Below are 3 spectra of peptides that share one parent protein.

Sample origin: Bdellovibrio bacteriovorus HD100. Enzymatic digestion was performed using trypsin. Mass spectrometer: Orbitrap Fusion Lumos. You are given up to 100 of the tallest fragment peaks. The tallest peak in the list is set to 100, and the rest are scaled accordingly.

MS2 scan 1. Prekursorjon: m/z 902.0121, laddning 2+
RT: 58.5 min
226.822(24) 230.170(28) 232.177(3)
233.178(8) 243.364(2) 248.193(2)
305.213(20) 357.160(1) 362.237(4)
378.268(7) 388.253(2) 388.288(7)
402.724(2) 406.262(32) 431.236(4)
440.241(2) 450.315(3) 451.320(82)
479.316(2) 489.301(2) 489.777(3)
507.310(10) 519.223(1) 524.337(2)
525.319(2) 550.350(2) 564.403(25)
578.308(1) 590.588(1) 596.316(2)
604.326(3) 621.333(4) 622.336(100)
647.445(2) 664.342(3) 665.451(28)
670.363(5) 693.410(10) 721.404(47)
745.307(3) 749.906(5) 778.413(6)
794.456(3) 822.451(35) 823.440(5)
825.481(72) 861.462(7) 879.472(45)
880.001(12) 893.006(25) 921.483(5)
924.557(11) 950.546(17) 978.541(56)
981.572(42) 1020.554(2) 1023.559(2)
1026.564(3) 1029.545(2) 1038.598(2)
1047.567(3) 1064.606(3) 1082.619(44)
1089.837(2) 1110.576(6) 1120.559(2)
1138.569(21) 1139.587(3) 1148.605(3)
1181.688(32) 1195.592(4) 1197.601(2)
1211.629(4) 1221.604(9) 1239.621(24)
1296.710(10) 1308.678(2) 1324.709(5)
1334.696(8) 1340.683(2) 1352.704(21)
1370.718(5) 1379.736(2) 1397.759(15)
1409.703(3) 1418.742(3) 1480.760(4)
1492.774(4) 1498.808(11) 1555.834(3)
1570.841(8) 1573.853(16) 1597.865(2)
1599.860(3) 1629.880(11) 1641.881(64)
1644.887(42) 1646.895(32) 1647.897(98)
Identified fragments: y1 (451.320), y2 (564.403), y3 (665.451), y4 (825.481), y5 (924.557), y6 (981.572), y7 (1082.619), y8 (1181.688), y9 (1296.710), y10 (1397.759), b1 (406.262), b2 (507.310), b3 (622.336), b4 (721.404), b5 (822.451), b6 (879.472), b7 (978.541), b8 (1138.569), b9 (1239.621), b10 (1352.704), y3-H2O (647.445), y7-H2O (1064.606), b2-H2O (489.301), b3-H2O (604.326), b6-H2O (861.462), b8-H2O (1120.559), b9-H2O (1221.604), b10-H2O (1334.696), a1 (378.268), a2 (479.316), a4 (693.410), a5 (794.456), a7 (950.546), a8 (1110.576), a9 (1211.629), a10 (1324.709), parent-H2O++ (893.006), cleaved tag (305.213)
First choice: [TMTpro]-TTDVTGVC[Carbamidomethyl]TLK[TMTpro] [confident, 99%]

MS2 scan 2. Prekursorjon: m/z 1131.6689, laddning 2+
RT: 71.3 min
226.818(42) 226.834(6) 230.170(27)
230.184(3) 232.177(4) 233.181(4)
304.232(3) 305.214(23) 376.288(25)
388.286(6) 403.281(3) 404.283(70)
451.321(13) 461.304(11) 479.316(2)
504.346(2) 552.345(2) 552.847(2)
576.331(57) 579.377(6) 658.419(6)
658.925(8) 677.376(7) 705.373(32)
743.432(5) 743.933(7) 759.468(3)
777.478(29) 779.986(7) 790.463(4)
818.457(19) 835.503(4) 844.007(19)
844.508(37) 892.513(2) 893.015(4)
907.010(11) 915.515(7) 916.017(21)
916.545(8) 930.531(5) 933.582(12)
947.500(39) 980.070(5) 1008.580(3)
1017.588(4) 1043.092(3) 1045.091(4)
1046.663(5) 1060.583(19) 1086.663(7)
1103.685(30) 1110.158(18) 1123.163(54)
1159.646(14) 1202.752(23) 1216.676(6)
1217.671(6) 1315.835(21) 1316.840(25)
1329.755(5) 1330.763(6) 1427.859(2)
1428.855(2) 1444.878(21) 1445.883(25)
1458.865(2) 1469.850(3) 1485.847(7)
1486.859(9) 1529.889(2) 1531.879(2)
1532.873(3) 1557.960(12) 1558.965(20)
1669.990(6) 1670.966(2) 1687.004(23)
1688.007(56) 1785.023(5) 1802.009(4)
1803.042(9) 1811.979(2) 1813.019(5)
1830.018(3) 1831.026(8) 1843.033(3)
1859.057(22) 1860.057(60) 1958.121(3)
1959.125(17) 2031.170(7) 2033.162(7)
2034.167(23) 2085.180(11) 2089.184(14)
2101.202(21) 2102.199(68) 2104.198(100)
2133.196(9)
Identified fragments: y1 (451.321), y2 (579.377), y4 (777.478), y5 (933.582), y6 (1046.663), y7 (1103.685), y7++ (552.345), y8 (1202.752), y9 (1315.835), y9++ (658.419), y10 (1444.878), y11 (1557.960), y12 (1687.004), y12++ (844.007), y14 (1859.057), b1 (404.283), b2 (461.304), b3 (576.331), b4 (705.373), b5 (818.457), b6 (947.500), b7 (1060.583), b8 (1159.646), b9 (1216.676), b10 (1329.755), b11 (1485.847), b11++ (743.432), y4-H2O (759.468), y5-NH3 (916.545), y7-NH3 (1086.663), y10-NH3 (1427.859), y12-NH3 (1669.990), y13-H2O++ (892.513), y13-NH3++ (893.015), a1 (376.288), a4 (677.376), a5 (790.463), parent-NH3++ (1123.163), cleaved tag (305.214), y7++ iso1 (552.847), y9++ iso1 (658.925), b11++ iso1 (743.933), y12++ iso1 (844.508), b9 iso1 (1217.671), y9 iso1 (1316.840), b10 iso1 (1330.763), y10-NH3 iso1 (1428.855), y10 iso1 (1445.883), b11 iso1 (1486.859), y11 iso1 (1558.965)
First choice: [TMTpro]-VGDEIEIVGIRPTQK[TMTpro] [confident, 99%]

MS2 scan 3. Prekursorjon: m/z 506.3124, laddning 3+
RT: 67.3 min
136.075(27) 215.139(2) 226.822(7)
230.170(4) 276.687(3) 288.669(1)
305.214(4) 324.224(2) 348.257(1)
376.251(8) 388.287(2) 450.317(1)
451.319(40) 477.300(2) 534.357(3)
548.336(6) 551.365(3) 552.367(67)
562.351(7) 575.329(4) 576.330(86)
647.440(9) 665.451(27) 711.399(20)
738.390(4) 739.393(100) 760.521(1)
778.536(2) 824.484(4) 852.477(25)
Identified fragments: y1 (451.319), y2 (552.367), y2++ (276.687), y3 (665.451), y4 (778.536), b1 (376.251), b3 (576.330), b4 (739.393), b5 (852.477), y2-H2O (534.357), y3-H2O (647.440), y3-H2O++ (324.224), y4-H2O (760.521), a1 (348.257), a2 (477.300), a3 (548.336), a4 (711.399), a5 (824.484), internal LT (215.139), immonium Y (136.075), cleaved tag (305.214)
First choice: [TMTpro]-AEAYILTK[TMTpro] [confident, 99%]

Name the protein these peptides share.
Elongation factor Tu (tuf, Q6MJ00).

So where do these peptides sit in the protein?
VGDEIEIVGIRPTQK (241-255), AEAYILTK (309-316), TTDVTGVCTLK (337-347).

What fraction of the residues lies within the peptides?
9% of the protein: 34 of 396 residues.